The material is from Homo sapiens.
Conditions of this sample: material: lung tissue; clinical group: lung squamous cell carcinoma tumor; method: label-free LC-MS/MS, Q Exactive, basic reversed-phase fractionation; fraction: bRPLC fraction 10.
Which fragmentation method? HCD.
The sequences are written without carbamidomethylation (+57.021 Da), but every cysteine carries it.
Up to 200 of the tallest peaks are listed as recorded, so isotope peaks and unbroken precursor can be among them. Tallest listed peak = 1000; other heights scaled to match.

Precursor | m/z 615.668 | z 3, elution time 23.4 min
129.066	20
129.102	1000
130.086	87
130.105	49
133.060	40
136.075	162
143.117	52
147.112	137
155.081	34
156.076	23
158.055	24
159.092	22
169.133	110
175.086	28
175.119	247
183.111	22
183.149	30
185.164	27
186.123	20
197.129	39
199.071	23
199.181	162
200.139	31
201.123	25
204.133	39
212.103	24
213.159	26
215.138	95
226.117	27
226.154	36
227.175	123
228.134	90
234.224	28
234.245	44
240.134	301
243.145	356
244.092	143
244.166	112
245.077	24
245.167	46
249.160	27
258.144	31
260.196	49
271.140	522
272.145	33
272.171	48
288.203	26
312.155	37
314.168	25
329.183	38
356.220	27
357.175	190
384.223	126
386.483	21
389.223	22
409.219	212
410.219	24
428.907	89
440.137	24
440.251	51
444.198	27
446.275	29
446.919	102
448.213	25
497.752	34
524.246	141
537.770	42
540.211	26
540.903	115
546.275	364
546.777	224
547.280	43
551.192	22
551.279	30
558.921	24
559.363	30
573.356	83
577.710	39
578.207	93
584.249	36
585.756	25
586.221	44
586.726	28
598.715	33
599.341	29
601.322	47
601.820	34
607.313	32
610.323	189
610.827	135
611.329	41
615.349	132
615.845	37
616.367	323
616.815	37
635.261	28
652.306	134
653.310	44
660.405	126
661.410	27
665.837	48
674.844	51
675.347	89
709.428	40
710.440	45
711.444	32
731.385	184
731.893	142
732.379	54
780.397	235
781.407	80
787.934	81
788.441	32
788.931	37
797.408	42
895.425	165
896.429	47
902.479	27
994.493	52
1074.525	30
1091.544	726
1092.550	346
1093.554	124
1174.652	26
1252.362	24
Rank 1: (+43.01)-GGLILEKPVDKQDAYR [0.99]
Chemical formula: C81H133N23O26 | Calculated mass: 1843.9792 Da | Share of listed intensity explained: 57% | Bonds covered: 13 of 15 | Protein: Probable bifunctional dTTP/UTP pyrophosphatase/methyltransferase protein (ASMTL, O95671) | Protein positions: 94-109 | Protein's organism: Homo sapiens | Precursor neutral mass: 1843.982 Da | Stretches of unproven order: G1-G2, A14-Y15
Annotation: 1091.544 -> y9, 271.140 -> b3, 546.275 -> y9^2, 243.145 -> a3, 1092.550 -> y9+i, 240.134 -> internal-EK-H2O, 175.119 -> y1, 780.397 -> y6, 546.777 -> y9^2+i, 409.219 -> y3, 610.323 -> y10^2, 731.385 -> y12^2, 895.425 -> y7, 199.181 -> internal-LI-CO, 136.075 -> imm(Y), 244.092 -> internal-QD, 731.893 -> y12^2+i, 524.246 -> y4, 610.827 -> y10^2+i, 652.306 -> y5, 384.223 -> b4, 1093.554 -> y9+2i, 227.175 -> internal-LI, 169.133 -> internal-PV-CO, 787.934 -> y13^2, 994.493 -> y8, 674.844 -> y11^2, 440.251 -> internal-KPVD, 665.837 -> y11-H2O^2, 601.322 -> y10-H2O^2, 896.429 -> y7+i, 653.310 -> y5+i, 547.280 -> y9^2+2i, 611.329 -> y10^2+2i, 197.129 -> internal-PV, 312.155 -> internal-PVD, 226.154 -> internal-KP, 497.752 -> y8^2, 601.820 -> y10-H2O^2+i, 272.145 -> b3+i, 788.441 -> y13^2+i, 258.144 -> internal-EK, 1074.525 -> y9-NH3, 448.213 -> y7^2, 158.055 -> b2, 410.219 -> y3+i